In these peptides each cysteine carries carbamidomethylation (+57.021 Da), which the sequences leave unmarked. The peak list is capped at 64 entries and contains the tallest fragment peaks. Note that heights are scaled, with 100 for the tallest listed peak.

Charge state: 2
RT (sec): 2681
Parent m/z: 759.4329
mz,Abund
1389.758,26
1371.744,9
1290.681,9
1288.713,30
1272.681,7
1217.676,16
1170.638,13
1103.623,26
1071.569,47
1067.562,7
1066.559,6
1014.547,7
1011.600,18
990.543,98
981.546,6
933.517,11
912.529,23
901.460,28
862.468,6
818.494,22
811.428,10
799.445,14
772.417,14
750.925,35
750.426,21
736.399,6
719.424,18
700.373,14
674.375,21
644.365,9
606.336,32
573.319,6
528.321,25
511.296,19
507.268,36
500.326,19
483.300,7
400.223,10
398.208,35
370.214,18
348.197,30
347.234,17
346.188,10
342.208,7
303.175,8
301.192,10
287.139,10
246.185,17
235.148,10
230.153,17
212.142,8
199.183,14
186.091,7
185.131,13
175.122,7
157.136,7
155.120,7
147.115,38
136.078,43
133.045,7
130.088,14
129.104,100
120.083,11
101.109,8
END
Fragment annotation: {"101.109": "a1", "129.104": "y1-H2O", "130.088": "y1-NH3", "133.045": "C(cam) immonium", "147.115": "y1", "186.091": "int(AN)", "212.142": "b2-H2O", "230.153": "b2", "246.185": "y2", "287.139": "int(TAN)", "301.192": "b3", "347.234": "y3", "398.208": "b4-NH3", "400.223": "b8 2+", "500.326": "a5", "507.268": "y4", "511.296": "b5-NH3", "528.321": "b5", "606.336": "y5", "700.373": "b7", "719.424": "y6", "750.426": "precursor-H2O 2+", "750.925": "precursor-NH3 2+", "799.445": "b8", "818.494": "y7", "912.529": "b9", "933.517": "y8", "990.543": "y9", "1011.600": "b10", "1103.623": "y10", "1217.676": "y11", "1272.681": "b12", "1288.713": "y12", "1371.744": "b13", "1389.758": "y13"}
Ranked matches:
1) KTANIGDVIVCTVK - 99%
Monoisotopic mass: 1516.8283 Da
Precursor error: +15.1 ppm
Intensity explained: 68%
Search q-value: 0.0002
Residues the ladder does not order: none
Apparently also in the isolation window: ALYVGIEQAQVGNR, 2+, precursor 759.42. Ions: y1 175.122, b2 185.131, y3 346.188, b3 348.197, y5 573.319, y7 772.417, y8 901.460, y9 1014.547, y10 1071.569, y11 1170.638

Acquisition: The peptides result from digestion with trypsin. Fragment spectra were generated by HCD and measured on Q Exactive HF-X.